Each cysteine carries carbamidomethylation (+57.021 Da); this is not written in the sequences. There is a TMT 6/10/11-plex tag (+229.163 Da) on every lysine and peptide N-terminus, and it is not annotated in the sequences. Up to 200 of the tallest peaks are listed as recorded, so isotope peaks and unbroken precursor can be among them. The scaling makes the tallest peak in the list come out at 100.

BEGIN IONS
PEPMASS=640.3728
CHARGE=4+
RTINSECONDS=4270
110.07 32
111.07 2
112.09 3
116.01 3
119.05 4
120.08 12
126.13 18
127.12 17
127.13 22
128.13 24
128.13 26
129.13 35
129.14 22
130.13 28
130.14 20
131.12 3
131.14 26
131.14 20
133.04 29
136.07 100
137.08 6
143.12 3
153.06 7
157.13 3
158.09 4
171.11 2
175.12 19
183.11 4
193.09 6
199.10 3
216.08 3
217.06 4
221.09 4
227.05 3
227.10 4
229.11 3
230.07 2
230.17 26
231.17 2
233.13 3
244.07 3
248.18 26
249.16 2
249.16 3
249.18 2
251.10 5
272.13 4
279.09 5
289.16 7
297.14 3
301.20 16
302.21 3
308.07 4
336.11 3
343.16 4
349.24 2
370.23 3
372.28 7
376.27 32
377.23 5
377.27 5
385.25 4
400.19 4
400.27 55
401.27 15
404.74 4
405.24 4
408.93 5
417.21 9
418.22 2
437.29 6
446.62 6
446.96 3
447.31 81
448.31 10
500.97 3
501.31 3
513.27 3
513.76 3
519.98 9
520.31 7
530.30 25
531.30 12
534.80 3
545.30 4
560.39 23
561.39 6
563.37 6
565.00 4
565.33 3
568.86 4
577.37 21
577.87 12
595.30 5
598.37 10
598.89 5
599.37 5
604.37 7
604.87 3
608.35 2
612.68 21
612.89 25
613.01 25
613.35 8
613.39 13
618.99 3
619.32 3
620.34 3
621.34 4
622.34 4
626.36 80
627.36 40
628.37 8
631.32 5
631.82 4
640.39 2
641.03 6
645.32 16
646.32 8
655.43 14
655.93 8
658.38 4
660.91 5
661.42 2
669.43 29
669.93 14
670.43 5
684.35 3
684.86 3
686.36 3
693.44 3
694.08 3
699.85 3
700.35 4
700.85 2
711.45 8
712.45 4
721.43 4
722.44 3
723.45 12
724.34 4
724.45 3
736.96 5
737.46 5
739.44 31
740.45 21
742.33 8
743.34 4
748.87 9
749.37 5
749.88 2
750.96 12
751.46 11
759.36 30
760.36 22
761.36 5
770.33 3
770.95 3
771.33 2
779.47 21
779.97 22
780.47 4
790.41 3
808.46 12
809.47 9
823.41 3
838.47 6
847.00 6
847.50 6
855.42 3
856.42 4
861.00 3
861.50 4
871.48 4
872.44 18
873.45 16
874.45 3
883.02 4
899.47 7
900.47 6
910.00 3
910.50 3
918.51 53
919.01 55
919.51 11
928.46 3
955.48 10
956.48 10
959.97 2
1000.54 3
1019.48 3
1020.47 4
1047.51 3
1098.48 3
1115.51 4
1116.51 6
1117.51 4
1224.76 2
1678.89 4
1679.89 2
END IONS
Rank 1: ARKPLEALYGYDYLAK
Certainty: 99%
Formula: C112[13C]12H195N24[15N]3O30; Precursor mass error: -10.0 ppm; Matched intensity: 52%; Bond coverage: 11 of 15; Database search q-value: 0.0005; Precursor neutral mass: 2557.462 Da; Order taken from the database: R2-E6
Matched peaks:
- y1+, 376.27
- y2+, 447.31
- y3+, 560.39
- y4+, 723.45
- y5+, 838.47
- b1+, 301.20
- b6++, 577.37
- b6+++, 385.25
- b7+, 1224.76
- b7++, 612.89
- b7+++, 408.93
- b8++, 669.43
- b8+++, 446.62
- b9++, 750.96
- b9+++, 500.97
- b10++, 779.47
- b10+++, 519.98
- b11++, 861.00
- b12++, 918.51
- b12+++, 612.68
- b6-NH3++, 568.86
- b7-NH3++, 604.37
- b8-NH3++, 660.91
- b10-NH3++, 770.95
- b12-NH3++, 910.00
- internal-YG-CO, 193.09
- internal-YG, 221.09
- internal-YD-CO, 251.10
- internal-YD, 279.09
- internal-GYD, 336.11
- imm(R-NH3), 112.09
- imm(Y), 136.07
- intact tag, 230.17
- reporter ion, 126.13
- reporter ion, 127.12
- reporter ion, 127.13
- reporter ion, 128.13
- reporter ion, 128.13
- reporter ion, 129.13
- reporter ion, 129.14
- reporter ion, 130.13
- reporter ion, 130.14
- reporter ion, 131.14
- reporter ion, 131.14
- imm(Y) 13C, 137.08
- intact tag 13C, 231.17
- b1+ 13C, 302.21
- y1+ 13C, 377.27
- b8+++ 13C, 446.96
- y2+ 13C, 448.31
- b9+++ 13C, 501.31
- b10+++ 13C, 520.31
- y3+ 13C, 561.39
- b6++ 13C, 577.87
- b7-NH3++ 13C, 604.87
- b12+++ 13C, 613.01
- b12+++ 13C2, 613.35
- b7++ 13C, 613.39
- b8-NH3++ 13C, 661.42
- b8++ 13C, 669.93
- b8++ 13C2, 670.43
- y4+ 13C, 724.45
- b9++ 13C, 751.46
- b10++ 13C, 779.97
- b10++ 13C2, 780.47
- b11++ 13C, 861.50
- b12-NH3++ 13C, 910.50
- b12++ 13C, 919.01
- b12++ 13C2, 919.51
Probably mixed in: AVPELCM(ox)LNDLQNR (3+, m/z 639.99): y1+ 175.12, y2+ 289.16, b2+ 400.27, y3+ 417.21, y4+ 530.30, b4+ 626.36, y5+ 645.32, b5+ 739.44, y6+ 759.36, y7+ 872.44, b6+ 899.47, y8+ 1019.48

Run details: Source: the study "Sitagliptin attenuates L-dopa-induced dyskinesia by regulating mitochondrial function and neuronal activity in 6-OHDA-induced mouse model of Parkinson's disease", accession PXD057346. Sample from Mus musculus. Sample details: run type: fraction series; material: striatum; mixed conditions: vehicle + L-dopa and sitagliptin + L-dopa; fraction: fraction 01. Cleaved with trypsin. The mass spectrometer used was Orbitrap Exploris 240, with HCD as the fragmentation method.